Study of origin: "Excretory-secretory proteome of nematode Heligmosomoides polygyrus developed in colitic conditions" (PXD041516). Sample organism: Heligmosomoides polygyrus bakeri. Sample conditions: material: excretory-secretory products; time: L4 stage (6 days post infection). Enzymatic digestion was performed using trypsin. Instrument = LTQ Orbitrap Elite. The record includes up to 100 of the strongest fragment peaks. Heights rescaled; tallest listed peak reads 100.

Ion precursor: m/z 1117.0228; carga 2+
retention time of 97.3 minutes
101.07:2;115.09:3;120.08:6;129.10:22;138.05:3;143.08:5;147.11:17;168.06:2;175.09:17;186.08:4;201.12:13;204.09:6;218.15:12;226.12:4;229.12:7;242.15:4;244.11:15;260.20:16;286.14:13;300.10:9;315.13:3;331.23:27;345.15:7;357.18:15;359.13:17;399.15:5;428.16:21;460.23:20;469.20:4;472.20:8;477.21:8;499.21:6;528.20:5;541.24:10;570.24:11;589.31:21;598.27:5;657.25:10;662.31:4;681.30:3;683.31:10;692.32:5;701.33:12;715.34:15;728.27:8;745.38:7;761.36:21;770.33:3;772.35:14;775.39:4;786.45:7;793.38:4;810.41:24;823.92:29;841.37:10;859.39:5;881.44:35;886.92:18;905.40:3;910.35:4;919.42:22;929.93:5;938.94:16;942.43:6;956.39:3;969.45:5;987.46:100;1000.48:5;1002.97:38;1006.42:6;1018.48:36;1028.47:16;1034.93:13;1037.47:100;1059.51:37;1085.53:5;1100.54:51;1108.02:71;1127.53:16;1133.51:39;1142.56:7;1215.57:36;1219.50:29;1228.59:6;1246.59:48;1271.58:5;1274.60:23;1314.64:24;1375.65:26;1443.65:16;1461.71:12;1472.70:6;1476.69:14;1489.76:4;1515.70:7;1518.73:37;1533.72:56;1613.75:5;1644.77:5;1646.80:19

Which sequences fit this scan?
DIGADDKGFVDLPEGDEEALK
How sure: 0.90

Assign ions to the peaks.
immonium F 120.08; y1 147.11; a2 201.12; b2 229.12; int IGA 242.15; y2 260.20; b3 286.14; y3 331.23; b4 357.18; int PEGD 399.15; b5 472.20; int PEGDE 528.20; y7 761.36; b8 772.35; y15++ 823.92; y16++ 881.44; b9 919.42; y17-H2O++ 929.93; y17++ 938.94; y9-H2O 969.45; y9 987.46; b10-H2O 1000.48; y19++ 1002.97; b10 1018.48; y20++ 1059.51; y10 1100.54; precursor-H2O++ 1108.02; b11 1133.51; y11 1215.57; b12-H2O 1228.59; b12 1246.59; y12 1314.64; y13 1461.71; b14 1472.70; y14 1518.73